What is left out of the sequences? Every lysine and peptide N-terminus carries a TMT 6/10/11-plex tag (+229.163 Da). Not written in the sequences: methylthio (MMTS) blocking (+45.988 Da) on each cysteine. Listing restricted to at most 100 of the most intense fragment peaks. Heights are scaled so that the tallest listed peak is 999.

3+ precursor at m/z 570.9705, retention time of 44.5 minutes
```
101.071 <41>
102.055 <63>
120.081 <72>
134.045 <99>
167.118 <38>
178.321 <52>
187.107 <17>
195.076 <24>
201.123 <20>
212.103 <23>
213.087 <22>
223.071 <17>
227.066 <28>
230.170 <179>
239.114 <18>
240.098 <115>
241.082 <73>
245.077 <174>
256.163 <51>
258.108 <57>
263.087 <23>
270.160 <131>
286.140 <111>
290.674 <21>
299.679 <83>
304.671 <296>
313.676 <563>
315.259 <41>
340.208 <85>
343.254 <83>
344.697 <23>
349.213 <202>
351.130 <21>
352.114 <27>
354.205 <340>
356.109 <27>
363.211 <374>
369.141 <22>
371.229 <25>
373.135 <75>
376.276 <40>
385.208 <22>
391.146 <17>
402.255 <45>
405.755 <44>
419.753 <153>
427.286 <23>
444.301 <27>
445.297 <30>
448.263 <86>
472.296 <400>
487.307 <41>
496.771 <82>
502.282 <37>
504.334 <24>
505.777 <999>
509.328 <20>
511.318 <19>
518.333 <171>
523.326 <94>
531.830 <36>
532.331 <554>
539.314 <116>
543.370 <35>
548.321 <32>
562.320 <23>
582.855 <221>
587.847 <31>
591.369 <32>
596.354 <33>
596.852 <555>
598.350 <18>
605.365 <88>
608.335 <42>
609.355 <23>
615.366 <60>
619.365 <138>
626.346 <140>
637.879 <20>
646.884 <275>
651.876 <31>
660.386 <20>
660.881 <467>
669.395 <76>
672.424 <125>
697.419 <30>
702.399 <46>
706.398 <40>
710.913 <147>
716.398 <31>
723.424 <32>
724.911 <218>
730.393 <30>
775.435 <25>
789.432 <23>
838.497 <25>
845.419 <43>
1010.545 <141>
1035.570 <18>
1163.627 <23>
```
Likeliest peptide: IEFSKEQQED
Match confidence: very high, 99%
Lower-ranked matches: n/a
Modifications: only the fixed ones | Formula: C69[13C]8H121N15[15N]2O26 | Calculated mass: 1709.8878 Da | Matched intensity: 35% | Backbone bonds with an ion: 9 of 9 | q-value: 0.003 | Organism: Mus musculus | Measured neutral mass: 1709.890 Da | Specificity: one end was not made by the enzyme | Residues the ladder does not order: none
Ion assignments:
  101.071 immonium Q
  102.055 immonium E
  120.081 immonium F
  134.045 y(1)
  230.170 intact tag
  245.077 y(2)-H2O
  263.087 y(2)
  315.259 a(1)
  343.254 b(1)
  373.135 y(3)-H2O
  391.146 y(3)
  444.301 a(2)
  472.296 b(2)
  523.326 b(5)-H2O++
  532.331 b(5)++
  587.847 b(6)-H2O++
  591.369 a(3)
  596.852 b(6)++
  615.366 internal-KEQ
  619.365 b(3)
  651.876 b(7)-H2O++
  660.881 b(7)++
  702.399 internal-SKEQ
  706.398 b(4)
  716.398 b(8)-NH3++
  724.911 b(8)++
  789.432 b(9)++

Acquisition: The sample was obtained from Mus musculus. The proteins had been digested by trypsin. Spectra were acquired on Orbitrap Fusion Lumos.